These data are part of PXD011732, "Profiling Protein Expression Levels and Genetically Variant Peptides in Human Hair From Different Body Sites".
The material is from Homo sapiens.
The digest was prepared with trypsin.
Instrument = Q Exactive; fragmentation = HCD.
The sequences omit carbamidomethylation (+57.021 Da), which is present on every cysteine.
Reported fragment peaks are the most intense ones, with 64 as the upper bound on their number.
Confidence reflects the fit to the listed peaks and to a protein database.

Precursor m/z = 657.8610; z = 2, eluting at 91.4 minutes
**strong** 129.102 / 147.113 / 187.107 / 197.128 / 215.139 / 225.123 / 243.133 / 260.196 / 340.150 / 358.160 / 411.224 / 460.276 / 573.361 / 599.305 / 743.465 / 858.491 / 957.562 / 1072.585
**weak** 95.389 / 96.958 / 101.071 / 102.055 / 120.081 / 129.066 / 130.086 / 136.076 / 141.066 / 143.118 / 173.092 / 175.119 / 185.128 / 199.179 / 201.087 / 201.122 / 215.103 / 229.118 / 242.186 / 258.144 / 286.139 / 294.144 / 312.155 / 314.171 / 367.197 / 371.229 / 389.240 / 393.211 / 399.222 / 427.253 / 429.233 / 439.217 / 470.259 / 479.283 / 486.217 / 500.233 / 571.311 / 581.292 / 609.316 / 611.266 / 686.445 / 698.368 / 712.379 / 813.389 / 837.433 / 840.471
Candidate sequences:
* ELDVDGIIAEIK (very high)
Chemical formula: C58H99N13O21
Mass error: -0.3 ppm
Source protein: Keratin, type II cuticular Hb2 (KRT82, Q9NSB4)
Residues: 282-293
Neutral mass: 1313.707 Da
Order not shown by the fragments: E1-L2
Annotation:
858.491: y8
215.139: a2
340.150: b3-H2O
225.123: b2-H2O
1072.585: y10
187.107: internal DV-CO
358.160: b3
460.276: y4
743.465: y7
957.562: y9
573.361: y5
260.196: y2
147.113: y1
243.133: b2
129.102: y1-H2O
102.055: a1
389.240: y3
371.229: y3-H2O
286.139: internal DGI
686.445: y6
314.171: internal IAE
215.103: internal DV
439.217: b4-H2O
229.118: internal LD
611.266: b6-H2O
399.222: internal DGII
130.086: y1-NH3
201.122: internal LD-CO
479.283: y9++
185.128: internal IA
837.433: b8-H2O
201.087: internal AE
173.092: internal AE-CO
427.253: internal IIAE
242.186: y2-H2O